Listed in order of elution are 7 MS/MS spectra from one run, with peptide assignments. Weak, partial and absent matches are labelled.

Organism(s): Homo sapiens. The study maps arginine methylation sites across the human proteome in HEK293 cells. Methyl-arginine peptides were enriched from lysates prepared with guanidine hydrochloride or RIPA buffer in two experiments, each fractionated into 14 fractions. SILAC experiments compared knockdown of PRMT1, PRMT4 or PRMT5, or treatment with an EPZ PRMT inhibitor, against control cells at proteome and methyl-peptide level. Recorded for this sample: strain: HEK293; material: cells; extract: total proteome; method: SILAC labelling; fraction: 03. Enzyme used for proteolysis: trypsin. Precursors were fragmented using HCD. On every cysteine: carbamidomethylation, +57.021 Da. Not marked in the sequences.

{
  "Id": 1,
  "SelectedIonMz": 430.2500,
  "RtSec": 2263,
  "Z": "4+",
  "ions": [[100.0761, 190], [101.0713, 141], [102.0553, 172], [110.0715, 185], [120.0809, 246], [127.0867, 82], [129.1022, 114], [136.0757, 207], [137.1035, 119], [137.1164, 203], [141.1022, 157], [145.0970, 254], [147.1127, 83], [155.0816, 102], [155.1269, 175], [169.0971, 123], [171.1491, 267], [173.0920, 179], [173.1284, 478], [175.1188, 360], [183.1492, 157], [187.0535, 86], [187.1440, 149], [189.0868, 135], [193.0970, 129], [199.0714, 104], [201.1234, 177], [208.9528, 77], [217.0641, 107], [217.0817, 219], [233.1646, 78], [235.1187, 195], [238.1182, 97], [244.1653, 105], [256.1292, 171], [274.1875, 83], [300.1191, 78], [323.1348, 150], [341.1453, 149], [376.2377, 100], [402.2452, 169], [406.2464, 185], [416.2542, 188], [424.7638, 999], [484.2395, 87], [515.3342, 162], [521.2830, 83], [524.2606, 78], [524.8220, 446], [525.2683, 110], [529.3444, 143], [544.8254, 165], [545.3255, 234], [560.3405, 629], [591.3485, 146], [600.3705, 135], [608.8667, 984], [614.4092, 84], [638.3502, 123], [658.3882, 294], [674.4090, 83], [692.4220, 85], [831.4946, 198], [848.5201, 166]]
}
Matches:
1. ATDTLPASIPHVIARR, probability 0.99
Error: +4.3 ppm
Ion assignments: {"110.0715": "imm. H", "141.1022": "PA-CO internal", "145.0970": "a2", "155.0816": "b2-H2O", "169.0971": "PA internal", "173.0920": "b2", "173.1284": "SI-CO internal", "175.1188": "y1", "189.0868": "TD-CO internal", "199.0714": "TD-H2O internal", "201.1234": "SI internal", "217.0817": "TD internal", "235.1187": "PH internal", "238.1182": "PAS-H2O internal", "256.1292": "PAS internal", "376.2377": "y6^2+", "406.2464": "y11^3+", "416.2542": "y7-NH3^2+", "424.7638": "y7^2+", "484.2395": "b5-H2O", "524.8220": "y9^2+", "560.3405": "y10^2+", "608.8667": "y11^2+", "614.4092": "y5", "674.4090": "PHVIAR internal", "831.4946": "y7-NH3", "848.5201": "y7"}

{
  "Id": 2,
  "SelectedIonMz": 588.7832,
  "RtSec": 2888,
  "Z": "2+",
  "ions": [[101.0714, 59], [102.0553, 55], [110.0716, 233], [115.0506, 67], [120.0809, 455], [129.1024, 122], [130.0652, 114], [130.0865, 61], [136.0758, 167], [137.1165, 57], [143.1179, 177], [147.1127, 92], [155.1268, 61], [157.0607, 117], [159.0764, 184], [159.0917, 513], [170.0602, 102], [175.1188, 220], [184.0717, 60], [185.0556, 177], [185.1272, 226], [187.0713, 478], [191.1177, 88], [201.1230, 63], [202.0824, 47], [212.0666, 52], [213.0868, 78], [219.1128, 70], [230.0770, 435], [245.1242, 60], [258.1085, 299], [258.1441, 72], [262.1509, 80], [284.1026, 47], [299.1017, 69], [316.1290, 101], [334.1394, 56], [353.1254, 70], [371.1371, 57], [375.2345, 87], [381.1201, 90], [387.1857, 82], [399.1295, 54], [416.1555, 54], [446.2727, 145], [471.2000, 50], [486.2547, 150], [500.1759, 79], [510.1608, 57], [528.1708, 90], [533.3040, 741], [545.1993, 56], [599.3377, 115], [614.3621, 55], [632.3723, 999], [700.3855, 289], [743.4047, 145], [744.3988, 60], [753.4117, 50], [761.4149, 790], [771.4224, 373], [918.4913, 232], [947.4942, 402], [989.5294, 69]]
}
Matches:
1. NN(+0.98)WEVSALSR, probability 0.75
2. N(+0.98)NWEVSALSR, probability 0.25
Ion assignments under the best match: {"102.0553": "imm. E", "159.0764": "SA internal", "159.0917": "imm. W", "175.1188": "y1", "185.1272": "AL internal", "201.1230": "LS internal", "202.0824": "a2", "212.0666": "b2-H2O", "230.0770": "b2", "245.1242": "y2-NH3", "258.1441": "VSA internal", "262.1509": "y2", "316.1290": "WE internal", "375.2345": "y3", "387.1857": "EVSA internal", "399.1295": "b3-NH3", "416.1555": "b3", "446.2727": "y4", "528.1708": "b4-NH3", "533.3040": "y5", "545.1993": "b4", "614.3621": "y6-H2O", "632.3723": "y6", "743.4047": "y7-H2O", "761.4149": "y7", "947.4942": "y8"}

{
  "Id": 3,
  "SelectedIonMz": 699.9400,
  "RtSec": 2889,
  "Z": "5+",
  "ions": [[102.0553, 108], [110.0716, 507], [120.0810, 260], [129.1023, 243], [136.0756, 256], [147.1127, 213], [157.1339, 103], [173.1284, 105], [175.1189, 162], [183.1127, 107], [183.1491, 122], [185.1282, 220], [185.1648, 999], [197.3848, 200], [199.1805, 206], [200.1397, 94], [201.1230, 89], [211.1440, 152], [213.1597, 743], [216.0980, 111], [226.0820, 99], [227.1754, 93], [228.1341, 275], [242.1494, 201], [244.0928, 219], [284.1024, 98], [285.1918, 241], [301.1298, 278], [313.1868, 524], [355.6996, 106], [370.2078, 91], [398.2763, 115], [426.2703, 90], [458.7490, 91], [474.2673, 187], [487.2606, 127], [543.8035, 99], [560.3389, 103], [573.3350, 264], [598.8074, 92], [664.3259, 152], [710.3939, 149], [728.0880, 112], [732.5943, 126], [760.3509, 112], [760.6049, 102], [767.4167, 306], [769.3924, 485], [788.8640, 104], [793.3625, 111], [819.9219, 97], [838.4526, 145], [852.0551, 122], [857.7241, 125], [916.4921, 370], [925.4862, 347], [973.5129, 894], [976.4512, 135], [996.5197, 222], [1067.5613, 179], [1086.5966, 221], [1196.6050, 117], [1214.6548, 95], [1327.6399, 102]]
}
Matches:
1. VLLNEGANIEDHNENGHTPLMEAASAGHVEVAR as its M+1 isotope, probability 0.65
2. VLLNEGANIEDHNEN(+0.98)GHTPLMEAASAGHVEVAR, probability 0.15
Ion assignments under the best match: {"102.0553": "imm. E", "110.0716": "imm. H", "175.1189": "y1", "183.1491": "PL-CO internal", "185.1648": "a2", "199.1805": "LL-CO internal", "200.1397": "LN-CO internal", "211.1440": "PL internal", "213.1597": "b2", "216.0980": "SAG internal", "226.0820": "NE-H2O internal", "227.1754": "LL internal", "228.1341": "LN internal", "244.0928": "NE internal", "355.6996": "y6^2+", "474.2673": "y4", "573.3350": "y5", "598.8074": "y12^2+", "664.3259": "y13^2+", "710.3939": "y6", "767.4167": "y7", "769.3924": "y15^2+", "819.9219": "y16^2+", "838.4526": "y8", "857.7241": "y24^3+", "925.4862": "y9", "996.5197": "y10", "1067.5613": "y11", "1196.6050": "y12", "1327.6399": "y13"}

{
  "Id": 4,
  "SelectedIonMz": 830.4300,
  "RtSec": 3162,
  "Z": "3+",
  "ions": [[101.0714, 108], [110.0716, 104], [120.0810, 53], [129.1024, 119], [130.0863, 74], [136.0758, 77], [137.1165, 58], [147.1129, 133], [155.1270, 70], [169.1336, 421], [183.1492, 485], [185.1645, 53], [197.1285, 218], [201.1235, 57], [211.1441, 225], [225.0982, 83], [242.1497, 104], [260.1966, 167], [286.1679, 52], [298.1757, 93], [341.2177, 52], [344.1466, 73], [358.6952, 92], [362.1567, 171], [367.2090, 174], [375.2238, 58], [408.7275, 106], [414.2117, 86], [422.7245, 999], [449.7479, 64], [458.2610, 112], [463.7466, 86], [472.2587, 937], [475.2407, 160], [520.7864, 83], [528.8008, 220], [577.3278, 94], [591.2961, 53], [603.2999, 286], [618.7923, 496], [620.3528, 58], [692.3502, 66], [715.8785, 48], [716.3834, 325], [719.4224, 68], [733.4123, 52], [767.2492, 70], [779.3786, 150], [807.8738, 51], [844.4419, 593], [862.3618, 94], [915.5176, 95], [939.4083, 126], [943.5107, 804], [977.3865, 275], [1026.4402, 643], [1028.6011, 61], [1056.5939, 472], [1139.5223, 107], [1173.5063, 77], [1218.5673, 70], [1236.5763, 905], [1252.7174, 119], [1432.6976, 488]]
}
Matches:
1. SHHLQLQVIPVPISCSTTDDIK as its M+1 isotope, probability 0.90
Ion assignments: {"101.0714": "imm. Q", "110.0716": "imm. H", "129.1024": "y1-H2O", "130.0863": "y1-NH3", "147.1129": "y1", "169.1336": "PV-CO internal", "183.1492": "IP-CO internal", "197.1285": "PV internal", "201.1235": "IS internal", "211.1441": "IP internal", "225.0982": "b2", "242.1497": "LQ internal", "260.1966": "y2", "298.1757": "PIS internal", "341.2177": "LQV internal", "344.1466": "b3-H2O", "358.6952": "b6^2+", "362.1567": "b3", "375.2238": "y3", "414.2117": "b7-NH3^2+", "422.7245": "b7^2+", "463.7466": "b8-NH3^2+", "472.2587": "b8^2+", "475.2407": "b4", "528.8008": "b9^2+", "577.3278": "b10^2+", "591.2961": "y5", "603.2999": "b5", "618.7923": "y11^2+", "692.3502": "y6", "716.3834": "b6", "779.3786": "y7", "844.4419": "b7", "915.5176": "a8", "939.4083": "y8", "943.5107": "b8", "1026.4402": "y9", "1028.6011": "a9", "1056.5939": "b9", "1139.5223": "y10", "1218.5673": "y11-H2O", "1236.5763": "y11", "1252.7174": "b11", "1432.6976": "y13"}

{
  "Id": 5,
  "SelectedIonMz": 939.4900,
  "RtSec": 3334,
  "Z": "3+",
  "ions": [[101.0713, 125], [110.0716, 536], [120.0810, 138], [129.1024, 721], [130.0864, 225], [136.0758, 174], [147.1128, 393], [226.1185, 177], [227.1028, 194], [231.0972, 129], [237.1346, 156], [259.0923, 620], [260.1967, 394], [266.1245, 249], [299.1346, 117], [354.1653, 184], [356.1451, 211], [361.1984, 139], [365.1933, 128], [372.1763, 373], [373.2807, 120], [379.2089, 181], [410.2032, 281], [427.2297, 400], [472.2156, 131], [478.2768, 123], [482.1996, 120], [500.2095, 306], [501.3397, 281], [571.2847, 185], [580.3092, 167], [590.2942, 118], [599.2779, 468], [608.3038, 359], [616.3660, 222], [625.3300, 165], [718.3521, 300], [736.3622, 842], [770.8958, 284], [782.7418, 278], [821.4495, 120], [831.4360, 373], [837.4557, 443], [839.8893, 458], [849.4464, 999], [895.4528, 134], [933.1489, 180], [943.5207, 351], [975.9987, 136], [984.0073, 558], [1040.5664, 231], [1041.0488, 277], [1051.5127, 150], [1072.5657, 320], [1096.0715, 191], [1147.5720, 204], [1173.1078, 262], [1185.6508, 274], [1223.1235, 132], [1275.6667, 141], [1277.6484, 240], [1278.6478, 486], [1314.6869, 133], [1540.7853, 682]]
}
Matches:
1. EEIVHQLPSNKPEELENNVDQILK as its M+1 isotope, probability 0.90
Ion assignments: {"101.0713": "imm. Q", "110.0716": "imm. H", "129.1024": "y1-H2O", "130.0864": "y1-NH3", "147.1128": "y1", "227.1028": "PE internal", "231.0972": "a2", "237.1346": "VH internal", "259.0923": "b2", "260.1967": "y2", "266.1245": "HQ internal", "299.1346": "PSN internal", "354.1653": "b3-H2O", "356.1451": "PEE internal", "365.1933": "VHQ internal", "372.1763": "b3", "373.2807": "y3", "379.2089": "HQL internal", "427.2297": "PSNK internal", "478.2768": "IVHQ internal", "501.3397": "y4", "580.3092": "a5", "590.2942": "b5-H2O", "608.3038": "b5", "616.3660": "y5", "718.3521": "b6-H2O", "736.3622": "b6", "770.8958": "y13^2+", "821.4495": "a7", "831.4360": "b7-H2O", "849.4464": "b7", "933.1489": "precursor-H2O^3+", "943.5207": "y8", "984.0073": "y17^2+", "1072.5657": "y9", "1096.0715": "y19-NH3^2+", "1147.5720": "b10", "1173.1078": "y20^2+", "1185.6508": "y10", "1275.6667": "b11", "1314.6869": "y11", "1540.7853": "y13"}

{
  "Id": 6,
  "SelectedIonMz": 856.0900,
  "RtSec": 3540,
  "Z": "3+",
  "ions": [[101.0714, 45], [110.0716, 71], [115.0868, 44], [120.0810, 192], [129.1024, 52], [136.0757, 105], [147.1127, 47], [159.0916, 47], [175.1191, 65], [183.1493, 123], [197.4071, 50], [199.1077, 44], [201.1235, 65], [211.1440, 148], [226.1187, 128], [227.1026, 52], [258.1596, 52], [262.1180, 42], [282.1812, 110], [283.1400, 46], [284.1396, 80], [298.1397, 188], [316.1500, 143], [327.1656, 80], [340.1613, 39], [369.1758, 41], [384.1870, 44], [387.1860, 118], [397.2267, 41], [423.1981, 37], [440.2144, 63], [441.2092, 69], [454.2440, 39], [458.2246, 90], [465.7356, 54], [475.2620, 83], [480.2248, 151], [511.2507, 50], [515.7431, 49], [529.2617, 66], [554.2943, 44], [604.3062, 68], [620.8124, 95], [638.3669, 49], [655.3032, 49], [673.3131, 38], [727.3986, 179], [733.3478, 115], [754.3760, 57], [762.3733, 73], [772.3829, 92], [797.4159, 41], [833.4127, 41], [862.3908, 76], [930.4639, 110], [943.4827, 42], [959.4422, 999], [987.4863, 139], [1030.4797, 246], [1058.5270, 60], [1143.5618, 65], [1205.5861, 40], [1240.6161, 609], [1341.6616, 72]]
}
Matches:
1. DSLAAASGVLGGPQ(+0.98)TPLAPEEETQAR, probability 0.80
2. DSLAAASGVLGGPQTPLAPEEETQAR as its M+1 isotope, probability 0.15
Ion assignments under the best match: {"101.0714": "imm. Q", "175.1191": "y1", "183.1493": "PL-CO internal", "199.1077": "TP internal", "201.1235": "SL internal", "211.1440": "PL internal", "227.1026": "PQ(+0.98) internal", "282.1812": "PLA internal", "298.1397": "b3-H2O", "316.1500": "b3", "369.1758": "b4-H2O", "387.1860": "b4", "440.2144": "b5-H2O", "458.2246": "b5", "475.2620": "y4", "480.2248": "y8^2+", "511.2507": "b6-H2O", "515.7431": "y9^2+", "529.2617": "b6", "604.3062": "y5", "620.8124": "y11^2+", "655.3032": "b8-H2O", "673.3131": "b8", "733.3478": "y6", "754.3760": "b9-H2O", "772.3829": "b9", "862.3908": "y7", "959.4422": "y8", "1030.4797": "y9", "1143.5618": "y10", "1240.6161": "y11", "1341.6616": "y12"}

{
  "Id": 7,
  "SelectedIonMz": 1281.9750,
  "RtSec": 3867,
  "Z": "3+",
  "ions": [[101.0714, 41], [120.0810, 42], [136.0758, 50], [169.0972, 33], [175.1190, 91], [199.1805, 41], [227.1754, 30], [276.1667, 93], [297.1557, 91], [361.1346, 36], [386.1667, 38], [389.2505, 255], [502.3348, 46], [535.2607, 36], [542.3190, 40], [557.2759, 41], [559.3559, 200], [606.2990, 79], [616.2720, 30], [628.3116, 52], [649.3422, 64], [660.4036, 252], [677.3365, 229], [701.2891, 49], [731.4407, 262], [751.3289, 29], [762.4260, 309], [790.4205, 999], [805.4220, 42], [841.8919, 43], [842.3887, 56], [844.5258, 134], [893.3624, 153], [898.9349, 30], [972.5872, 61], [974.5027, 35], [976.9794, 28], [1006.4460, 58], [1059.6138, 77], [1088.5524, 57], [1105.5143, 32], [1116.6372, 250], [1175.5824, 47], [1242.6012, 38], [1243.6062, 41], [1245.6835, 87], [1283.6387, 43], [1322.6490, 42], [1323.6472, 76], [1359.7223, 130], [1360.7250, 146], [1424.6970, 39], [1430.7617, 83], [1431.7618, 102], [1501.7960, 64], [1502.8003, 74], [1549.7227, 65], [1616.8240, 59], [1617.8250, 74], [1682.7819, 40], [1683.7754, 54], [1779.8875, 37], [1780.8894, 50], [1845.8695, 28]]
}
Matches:
1. RYGSAAALPSNSFTSGDIVGLYDAANEGSQLATGILTR, probability 0.99
Error: -1.1 ppm
Ion assignments: {"101.0714": "imm. Q", "120.0810": "imm. F", "136.0758": "imm. Y", "175.1190": "y1", "199.1805": "IL-CO internal", "227.1754": "IL internal", "276.1667": "y2", "361.1346": "TSGD internal", "386.1667": "PSNS internal", "389.2505": "y3", "502.3348": "y4", "535.2607": "b5", "559.3559": "y5", "606.2990": "b6", "649.3422": "a7", "660.4036": "y6", "677.3365": "b7", "731.4407": "y7", "762.4260": "a8", "790.4205": "b8", "841.8919": "b17^2+", "842.3887": "b17^2+ isotope", "844.5258": "y8", "972.5872": "y9", "974.5027": "b10", "1059.6138": "y10", "1088.5524": "b11", "1116.6372": "y11", "1175.5824": "b12", "1245.6835": "y12", "1322.6490": "b13", "1359.7223": "y13", "1360.7250": "y13 isotope", "1430.7617": "y14", "1431.7618": "y14 isotope", "1501.7960": "y15", "1502.8003": "y15 isotope", "1616.8240": "y16", "1617.8250": "y16 isotope", "1682.7819": "b17", "1683.7754": "b17 isotope", "1779.8875": "y17", "1780.8894": "y17 isotope"}